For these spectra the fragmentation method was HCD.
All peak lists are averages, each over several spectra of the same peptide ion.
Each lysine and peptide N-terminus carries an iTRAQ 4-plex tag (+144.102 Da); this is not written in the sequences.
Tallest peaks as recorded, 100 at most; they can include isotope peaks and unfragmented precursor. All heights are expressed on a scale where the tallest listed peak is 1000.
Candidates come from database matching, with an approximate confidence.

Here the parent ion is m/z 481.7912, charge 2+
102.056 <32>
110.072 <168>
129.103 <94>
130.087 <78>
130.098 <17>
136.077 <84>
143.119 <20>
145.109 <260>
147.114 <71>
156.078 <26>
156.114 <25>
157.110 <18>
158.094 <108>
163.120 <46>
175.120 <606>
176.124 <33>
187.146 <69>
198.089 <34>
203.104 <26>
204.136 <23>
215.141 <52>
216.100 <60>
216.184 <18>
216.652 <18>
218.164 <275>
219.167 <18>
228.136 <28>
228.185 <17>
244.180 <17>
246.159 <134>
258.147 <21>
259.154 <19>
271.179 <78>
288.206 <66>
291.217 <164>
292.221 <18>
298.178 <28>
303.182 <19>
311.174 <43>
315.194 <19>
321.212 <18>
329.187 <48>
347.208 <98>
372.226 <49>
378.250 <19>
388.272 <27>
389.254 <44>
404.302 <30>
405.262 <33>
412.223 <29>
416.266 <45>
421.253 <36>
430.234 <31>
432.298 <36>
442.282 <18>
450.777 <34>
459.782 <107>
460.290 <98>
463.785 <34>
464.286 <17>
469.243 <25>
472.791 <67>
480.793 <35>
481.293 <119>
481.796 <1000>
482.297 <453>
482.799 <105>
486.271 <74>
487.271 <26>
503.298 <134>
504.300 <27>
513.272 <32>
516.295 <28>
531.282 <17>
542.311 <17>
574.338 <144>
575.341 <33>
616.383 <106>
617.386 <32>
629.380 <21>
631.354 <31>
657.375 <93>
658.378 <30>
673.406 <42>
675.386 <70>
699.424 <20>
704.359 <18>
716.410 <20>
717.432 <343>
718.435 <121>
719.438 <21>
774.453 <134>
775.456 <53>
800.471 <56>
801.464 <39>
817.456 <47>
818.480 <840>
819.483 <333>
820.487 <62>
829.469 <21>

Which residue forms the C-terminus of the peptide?
Residue: arginine (R).

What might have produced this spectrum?
TTINTIR, probability 0.99

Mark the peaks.
m/z 175.120: y1
m/z 288.206: y2
m/z 389.254: y3
m/z 503.298: y4
m/z 616.383: y5
m/z 717.432: y6
m/z 246.159: b1
m/z 347.208: b2
m/z 460.290: b3
m/z 574.338: b4
m/z 675.386: b5
m/z 157.110: y1-H2O
m/z 158.094: y1-NH3
m/z 271.179: y2-NH3
m/z 372.226: y3-NH3
m/z 486.271: y4-NH3
m/z 699.424: y6-H2O
m/z 442.282: b3-H2O
m/z 657.375: b5-H2O
m/z 218.164: a1
m/z 432.298: a3
m/z 472.791: precursor-H2O^2
m/z 481.796: precursor^2
m/z 187.146: internal-TI-CO
m/z 198.089: internal-NT-H2O
m/z 215.141: internal-TI
m/z 216.100: internal-NT
m/z 228.136: internal-IN
m/z 311.174: internal-TIN-H2O
m/z 329.187: internal-TIN
m/z 430.234: internal-TINT
m/z 145.109: whole tag
m/z 176.124: y1 iso1
m/z 219.167: a1 iso1
m/z 482.297: precursor^2 iso1
m/z 482.799: precursor^2 iso2
m/z 487.271: y4-NH3 iso1
m/z 504.300: y4 iso1
m/z 575.341: b4 iso1
m/z 617.386: y5 iso1
m/z 658.378: b5-H2O iso1
m/z 718.435: y6 iso1
m/z 719.438: y6 iso2

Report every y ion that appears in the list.
y1, y2, y3, y4, y5 and y6.